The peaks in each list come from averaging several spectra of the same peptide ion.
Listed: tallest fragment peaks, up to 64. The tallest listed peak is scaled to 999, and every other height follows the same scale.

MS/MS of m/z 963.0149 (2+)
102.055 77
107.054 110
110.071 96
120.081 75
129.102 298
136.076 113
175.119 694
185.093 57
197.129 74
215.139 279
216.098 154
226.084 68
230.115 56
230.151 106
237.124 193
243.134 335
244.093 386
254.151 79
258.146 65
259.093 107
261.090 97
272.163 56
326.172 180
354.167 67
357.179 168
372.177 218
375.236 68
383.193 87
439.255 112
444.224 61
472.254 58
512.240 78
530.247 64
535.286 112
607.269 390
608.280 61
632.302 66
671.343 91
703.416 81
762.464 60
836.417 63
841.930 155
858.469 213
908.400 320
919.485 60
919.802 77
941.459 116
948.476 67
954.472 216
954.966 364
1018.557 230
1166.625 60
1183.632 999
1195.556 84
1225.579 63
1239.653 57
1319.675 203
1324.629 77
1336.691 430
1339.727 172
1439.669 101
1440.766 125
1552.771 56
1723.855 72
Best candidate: IEELTGVPIDIISTGPDR
Match confidence: 0.85
Runners-up: IEQ[Deamidated]LTGVPIDIISTGPDR (confidence 0.05)
PTMs: none
Elemental formula: C84H141N21O30
Theoretical neutral mass: 1924.0153 Da
Cleavages seen: 9 of 17
Ions assigned under the best match:
102.055 77 immonium E
107.054 110 ?
110.071 96 ?
120.081 75 ?
129.102 298 ?
136.076 113 ?
175.119 694 y1
185.093 57 ?
197.129 74 ?
215.139 279 a2
216.098 154 ?
226.084 68 ?
230.115 56 ?
230.151 106 ?
237.124 193 ?
243.134 335 b2
244.093 386 ?
254.151 79 internal GVP
258.146 65 internal TGV
259.093 107 ?
261.090 97 ?
272.163 56 internal LTG
326.172 180 internal PID
354.167 67 b3-H2O
357.179 168 ?
372.177 218 b3
375.236 68 ?
383.193 87 ?
439.255 112 internal PIDI
444.224 61 y4
472.254 58 ?
512.240 78 ?
530.247 64 ?
535.286 112 y10-NH3++
607.269 390 ?
608.280 61 ?
632.302 66 y6
671.343 91 ?
703.416 81 ?
762.464 60 ?
836.417 63 ?
841.930 155 ?
858.469 213 y8
908.400 320 ?
919.485 60 ?
919.802 77 ?
941.459 116 ?
948.476 67 ?
954.472 216 ?
954.966 364 ?
1018.557 230 ?
1166.625 60 ?
1183.632 999 y11
1195.556 84 ?
1225.579 63 ?
1239.653 57 ?
1319.675 203 ?
1324.629 77 ?
1336.691 430 ?
1339.727 172 y13
1439.669 101 ?
1440.766 125 y14
1552.771 56 ?
1723.855 72 ?

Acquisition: The biological material was derived from Escherichia coli. Peptide fragmentation: HCD.